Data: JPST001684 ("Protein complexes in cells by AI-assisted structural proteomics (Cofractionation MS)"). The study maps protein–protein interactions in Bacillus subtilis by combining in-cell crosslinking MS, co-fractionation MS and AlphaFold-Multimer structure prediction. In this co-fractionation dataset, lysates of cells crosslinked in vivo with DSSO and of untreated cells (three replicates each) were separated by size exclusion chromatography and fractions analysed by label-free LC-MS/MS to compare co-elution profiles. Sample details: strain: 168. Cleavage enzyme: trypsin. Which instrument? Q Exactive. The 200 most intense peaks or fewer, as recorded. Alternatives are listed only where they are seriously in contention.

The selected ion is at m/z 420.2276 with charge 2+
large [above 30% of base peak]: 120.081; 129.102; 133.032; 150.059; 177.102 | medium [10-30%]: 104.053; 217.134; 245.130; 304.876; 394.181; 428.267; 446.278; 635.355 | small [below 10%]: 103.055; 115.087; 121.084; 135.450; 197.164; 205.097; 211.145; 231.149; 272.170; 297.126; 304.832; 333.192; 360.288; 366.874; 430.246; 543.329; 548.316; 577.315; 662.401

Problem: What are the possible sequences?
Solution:
#1 GFKLPFM: confident

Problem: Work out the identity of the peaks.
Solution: 104.053 [imm. M], 120.081 [imm. F], 121.084 [imm. F isotope], 150.059 [y1], 177.102 [a2], 205.097 [b2], 211.145 [internal LP], 217.134 [internal PF-28], 245.130 [internal PF], 272.170 [b5^2], 297.126 [y2], 333.192 [b3], 394.181 [y3], 428.267 [b4-18], 446.278 [b4], 543.329 [b5], 635.355 [y5]

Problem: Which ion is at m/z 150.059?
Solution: m/z 150.059 is y1: the last residue (M), charge 1+.

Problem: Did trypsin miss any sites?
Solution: The chain stayed uncut after K3, which makes 1.

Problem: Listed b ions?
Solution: b2, b3, b4 and b5.